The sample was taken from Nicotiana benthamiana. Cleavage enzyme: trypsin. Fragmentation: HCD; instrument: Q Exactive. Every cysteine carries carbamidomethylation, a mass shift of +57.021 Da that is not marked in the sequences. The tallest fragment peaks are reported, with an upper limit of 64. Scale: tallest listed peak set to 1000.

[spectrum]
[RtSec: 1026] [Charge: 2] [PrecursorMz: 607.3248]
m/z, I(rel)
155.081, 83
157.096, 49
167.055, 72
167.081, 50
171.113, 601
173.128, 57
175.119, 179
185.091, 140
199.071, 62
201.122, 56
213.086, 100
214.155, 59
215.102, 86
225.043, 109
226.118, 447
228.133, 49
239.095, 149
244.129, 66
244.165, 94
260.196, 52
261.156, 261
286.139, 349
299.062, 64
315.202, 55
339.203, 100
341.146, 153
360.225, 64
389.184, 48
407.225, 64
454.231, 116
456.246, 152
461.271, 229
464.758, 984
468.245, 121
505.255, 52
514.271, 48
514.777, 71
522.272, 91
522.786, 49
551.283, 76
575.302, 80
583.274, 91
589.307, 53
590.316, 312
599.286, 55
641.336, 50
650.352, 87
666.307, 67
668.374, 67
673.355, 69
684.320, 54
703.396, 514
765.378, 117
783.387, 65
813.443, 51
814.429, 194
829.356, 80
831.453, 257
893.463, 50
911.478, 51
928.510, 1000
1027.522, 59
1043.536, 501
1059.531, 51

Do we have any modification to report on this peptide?
No, none.

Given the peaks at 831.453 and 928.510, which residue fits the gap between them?
A residue mass of 97.053, that of proline (P), matches the observed gap of 97.057.

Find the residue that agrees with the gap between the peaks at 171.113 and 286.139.
The distance between the peaks is 115.026, which fits the residue mass of aspartate (D), 115.027.

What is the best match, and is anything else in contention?
AVDPQLETVNK (prob. 0.99)

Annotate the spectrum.
261.156 is y2, 360.225 is y3, 461.271 is y4, 590.316 is y5, 703.396 is y6, 831.453 is y7, 928.510 is y8, 464.758 is y8++, 1043.536 is y9, 522.272 is y9++, 171.113 is b2, 286.139 is b3, 244.129 is y2-NH3, 813.443 is y7-H2O, 814.429 is y7-NH3, 407.225 is y7-H2O++, 911.478 is y8-NH3, 456.246 is y8-NH3++, 173.128 is int TV-CO, 185.091 is int DP-CO, 201.122 is int TV, 213.086 is int DP, 215.102 is int VD, 226.118 is int PQ, 339.203 is int PQL, 341.146 is int DPQ, 454.231 is int DPQL, 468.245 is int PQLE

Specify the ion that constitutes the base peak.
m/z 928.510: y8, the last 8 residues (PQLETVNK), charge 1+.

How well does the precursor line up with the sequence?
Calculated m/z 607.3248 implies an error of 0.0 ppm.

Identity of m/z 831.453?
The annotation at m/z 831.453 is y7, which stands for the last 7 residues (QLETVNK), charge 1+.

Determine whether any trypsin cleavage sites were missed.
No missed cleavages.